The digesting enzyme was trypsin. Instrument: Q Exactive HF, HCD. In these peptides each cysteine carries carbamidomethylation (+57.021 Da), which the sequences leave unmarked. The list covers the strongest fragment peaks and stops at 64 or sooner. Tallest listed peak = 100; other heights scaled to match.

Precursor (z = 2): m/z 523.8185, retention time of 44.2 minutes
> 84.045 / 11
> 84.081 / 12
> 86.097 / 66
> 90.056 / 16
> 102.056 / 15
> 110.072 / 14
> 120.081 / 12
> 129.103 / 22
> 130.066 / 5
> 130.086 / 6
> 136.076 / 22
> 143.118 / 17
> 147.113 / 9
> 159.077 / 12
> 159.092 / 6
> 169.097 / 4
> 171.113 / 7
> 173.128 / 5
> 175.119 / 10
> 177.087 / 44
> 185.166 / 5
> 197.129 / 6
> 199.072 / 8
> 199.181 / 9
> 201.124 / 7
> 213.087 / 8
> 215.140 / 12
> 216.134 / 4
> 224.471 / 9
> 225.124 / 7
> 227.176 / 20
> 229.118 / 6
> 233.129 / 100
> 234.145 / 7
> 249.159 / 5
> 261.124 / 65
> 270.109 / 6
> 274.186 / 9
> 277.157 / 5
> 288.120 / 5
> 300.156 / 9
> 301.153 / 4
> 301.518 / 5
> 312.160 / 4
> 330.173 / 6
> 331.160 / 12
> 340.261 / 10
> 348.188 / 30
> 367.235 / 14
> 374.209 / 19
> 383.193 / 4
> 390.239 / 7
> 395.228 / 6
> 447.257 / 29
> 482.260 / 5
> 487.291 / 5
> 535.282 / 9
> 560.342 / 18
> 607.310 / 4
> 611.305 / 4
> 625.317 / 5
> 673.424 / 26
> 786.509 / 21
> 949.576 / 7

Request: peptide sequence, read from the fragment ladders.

The precursor m/z of 523.8185 at charge 2+ translates to a neutral mass of 1045.622 Da.

The y series goes from the C-terminus, and its starting value is water plus a proton (19.018):
y1 147.113: +128.095 = K
y2 234.145: +87.032 = S
y3 348.188: +114.043 = N
y4 447.257: +99.069 = V
y5 560.342: +113.085 = L/I
y6 673.424: +113.082 = L/I
y7 786.509: +113.085 = L/I
y8 949.576: +163.067 = Y
What is left from the last y ion to MH+: 97.05 = P

Reading the b ions from the N-terminus, with a proton (1.007) as the start:
b2 261.124: +260.117 = a gap that fits L/I + M(+15.99), or P + Y (order open)
b3 374.209: +113.085 = L/I
b4 487.291: +113.082 = L/I

PYILIVNSK matches; calculated mass 1045.617 Da. Note that the steps do not separate L from I.

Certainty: almost certain, 99%
Assignments: 147.113 y1; 234.145 y2; 348.188 y3; 447.257 y4; 560.342 y5; 673.424 y6; 786.509 y7; 949.576 y8; 261.124 b2; 374.209 b3; 487.291 b4; 129.103 y1-H2O; 130.086 y1-NH3; 216.134 y2-H2O; 331.160 y3-NH3; 233.129 a2; 199.181 internal IL-CO; 227.176 internal IL; 249.159 internal YI-CO; 277.157 internal YI; 301.153 internal VNS; 340.261 internal ILI; 390.239 internal YIL; 84.081 imm K-NH3; 86.097 imm L/I; 136.076 imm Y